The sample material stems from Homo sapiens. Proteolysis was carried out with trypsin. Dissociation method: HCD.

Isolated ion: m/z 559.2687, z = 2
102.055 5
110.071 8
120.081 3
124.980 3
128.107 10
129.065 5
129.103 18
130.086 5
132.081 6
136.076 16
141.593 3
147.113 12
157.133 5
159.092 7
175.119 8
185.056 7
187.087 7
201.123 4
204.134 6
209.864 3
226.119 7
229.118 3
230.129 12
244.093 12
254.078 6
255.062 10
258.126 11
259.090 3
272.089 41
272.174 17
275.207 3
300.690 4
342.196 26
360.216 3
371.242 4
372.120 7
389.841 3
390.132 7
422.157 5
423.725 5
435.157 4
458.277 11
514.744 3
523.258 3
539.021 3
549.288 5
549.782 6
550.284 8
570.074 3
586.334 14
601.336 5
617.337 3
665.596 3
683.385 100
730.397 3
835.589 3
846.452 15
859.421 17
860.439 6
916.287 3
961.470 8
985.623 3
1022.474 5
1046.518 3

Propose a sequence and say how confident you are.
(ac)-DNYPQSVPR 99%

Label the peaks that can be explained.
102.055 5 ?
110.071 8 ?
120.081 3 ?
124.980 3 ?
128.107 10 ?
129.065 5 ?
129.103 18 ?
130.086 5 ?
132.081 6 ?
136.076 16 Y immonium
141.593 3 ?
147.113 12 ?
157.133 5 ?
159.092 7 ?
175.119 8 y1
185.056 7 ?
187.087 7 ?
201.123 4 ?
204.134 6 ?
209.864 3 ?
226.119 7 int(PQ)
229.118 3 ?
230.129 12 ?
244.093 12 a2
254.078 6 b2-H2O
255.062 10 b2-NH3
258.126 11 ?
259.090 3 ?
272.089 41 b2
272.174 17 y2
275.207 3 ?
300.690 4 ?
342.196 26 y6^2
360.216 3 ?
371.242 4 y3
372.120 7 ?
389.841 3 ?
390.132 7 ?
422.157 5 ?
423.725 5 y7^2
435.157 4 b3
458.277 11 y4
514.744 3 ?
523.258 3 ?
539.021 3 ?
549.288 5 ?
549.782 6 ?
550.284 8 ?
570.074 3 ?
586.334 14 y5
601.336 5 ?
617.337 3 ?
665.596 3 ?
683.385 100 y6
730.397 3 ?
835.589 3 ?
846.452 15 y7
859.421 17 ?
860.439 6 ?
916.287 3 ?
961.470 8 ?
985.623 3 ?
1022.474 5 ?
1046.518 3 ?

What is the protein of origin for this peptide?
Unconventional myosin-Ic (MYO1C, O00159), residues 886 to 894.

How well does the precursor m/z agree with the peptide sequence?
Since the calculated m/z is 559.2673, the error works out to +2.6 ppm.